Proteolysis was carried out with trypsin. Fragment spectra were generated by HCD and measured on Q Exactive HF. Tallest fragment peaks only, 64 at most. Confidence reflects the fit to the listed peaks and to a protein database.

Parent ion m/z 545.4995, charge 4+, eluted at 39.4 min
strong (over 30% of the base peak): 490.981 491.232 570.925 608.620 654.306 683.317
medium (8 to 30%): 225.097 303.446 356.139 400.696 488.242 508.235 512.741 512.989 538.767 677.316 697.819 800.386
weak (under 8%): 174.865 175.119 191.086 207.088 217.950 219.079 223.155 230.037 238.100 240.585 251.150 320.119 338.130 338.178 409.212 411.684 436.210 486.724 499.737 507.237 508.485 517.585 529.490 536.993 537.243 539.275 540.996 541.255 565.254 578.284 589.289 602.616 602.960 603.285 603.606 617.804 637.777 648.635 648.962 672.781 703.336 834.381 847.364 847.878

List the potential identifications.
MSHIC[Carbamidomethyl]RC[Carbamidomethyl]GTTSAPGRATC[Carbamidomethyl]R (0.99)

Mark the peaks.
175.119 y1
191.086 a2
207.088 SH-H2O internal
219.079 b2
223.155 HI-CO internal
225.097 SH internal
251.150 HI internal
338.130 b3-H2O
356.139 b3
400.696 y7-NH3++
409.212 y7++
436.210 y8-NH3++
488.242 y9++
490.981 y17++++
491.232 y17++++ isotope
507.237 y4
512.741 y18++++
512.989 y18++++ isotope
517.585 y14+++
538.767 y10++
540.996 precursor-H2O++++
570.925 y15+++
589.289 y11++
608.620 y16+++
617.804 y12++
654.306 y17+++
672.781 b12-H2O++
683.317 y18+++
697.819 y13++
703.336 y6-NH3
800.386 y7-NH3
847.364 y15-NH3++